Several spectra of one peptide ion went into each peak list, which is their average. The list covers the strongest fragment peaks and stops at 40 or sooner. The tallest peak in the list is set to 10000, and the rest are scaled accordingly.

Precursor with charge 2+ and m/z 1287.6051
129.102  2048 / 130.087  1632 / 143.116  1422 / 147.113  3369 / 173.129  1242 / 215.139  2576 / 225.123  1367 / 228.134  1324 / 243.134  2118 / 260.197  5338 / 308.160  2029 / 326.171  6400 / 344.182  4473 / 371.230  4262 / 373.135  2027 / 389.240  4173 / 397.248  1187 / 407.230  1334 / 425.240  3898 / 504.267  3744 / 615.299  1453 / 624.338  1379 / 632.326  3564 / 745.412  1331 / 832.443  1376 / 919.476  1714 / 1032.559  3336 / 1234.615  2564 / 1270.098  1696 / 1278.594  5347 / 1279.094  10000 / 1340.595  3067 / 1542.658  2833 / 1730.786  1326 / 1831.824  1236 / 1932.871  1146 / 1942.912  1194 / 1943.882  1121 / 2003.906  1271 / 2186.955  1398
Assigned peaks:
y_1	147.113
y_2	260.197
y_3	389.240
y_4	504.267
y_5	632.326
y_6	745.412
y_7	832.443
y_8	919.476
y_9	1032.559
y_11	1234.615
y_16	1730.786
y_17	1831.824
y_18	1932.871
y_19	2003.906
b_2	243.134
b_3	344.182
b_13	1340.595
b_15	1542.658
y_1-H2O	129.102
y_1-NH3	130.087
y_3-H2O	371.230
y_5-NH3	615.299
b_2-H2O	225.123
b_3-H2O	326.171
b_4-H2O	425.240
b_6-H2O	624.338
a_2	215.139
precursor-H2O²⁺	1278.594
precursor-NH3²⁺	1279.094
internal VQ	228.134
internal QDE	373.135
Peptide matches: {"ELTVQATTGTNSDSDLSSIQDEIK with a sodium ion in place of a proton (+21.982 Da); the site is not settled": "99%"}

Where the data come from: The analysed material came from Escherichia coli. Note that fragmentation was by HCD.